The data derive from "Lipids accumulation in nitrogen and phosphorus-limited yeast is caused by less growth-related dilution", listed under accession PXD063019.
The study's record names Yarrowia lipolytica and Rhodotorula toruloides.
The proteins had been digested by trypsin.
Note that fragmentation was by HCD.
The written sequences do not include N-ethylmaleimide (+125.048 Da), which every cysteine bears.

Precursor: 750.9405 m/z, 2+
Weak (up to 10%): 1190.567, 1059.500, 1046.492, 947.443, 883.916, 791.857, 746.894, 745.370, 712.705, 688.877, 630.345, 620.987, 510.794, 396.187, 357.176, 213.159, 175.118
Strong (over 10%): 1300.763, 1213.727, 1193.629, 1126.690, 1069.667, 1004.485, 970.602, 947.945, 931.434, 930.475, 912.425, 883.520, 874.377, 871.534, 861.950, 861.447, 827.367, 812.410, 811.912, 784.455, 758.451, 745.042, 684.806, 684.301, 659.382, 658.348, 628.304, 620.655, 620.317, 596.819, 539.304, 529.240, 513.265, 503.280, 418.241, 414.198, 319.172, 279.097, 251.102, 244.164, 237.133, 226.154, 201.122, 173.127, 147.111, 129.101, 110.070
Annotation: 175.118 y1, 319.172 y3, 418.241 y4, 659.382 y6, 758.451 y7, 871.534 y8, 970.602 y9, 1069.667 y10, 1126.690 y11, 1213.727 y12, 1300.763 y13, 201.122 b2, 630.345 b7, 357.176 b4-H2O, 414.198 b5-H2O, 513.265 b6-H2O, 173.127 a2
Best hit: SLSSGVVLVQLVGSR [0.99]
Mods: none | Formula: C65H117N19O21 | Calculated monoisotopic mass: 1499.8671 Da | Precursor mass error: -0.5 ppm | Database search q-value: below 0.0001 | Cleavage: one end was not made by the enzyme | Residues the ladder does not order: S1-L2, Q10-L11, G13-S14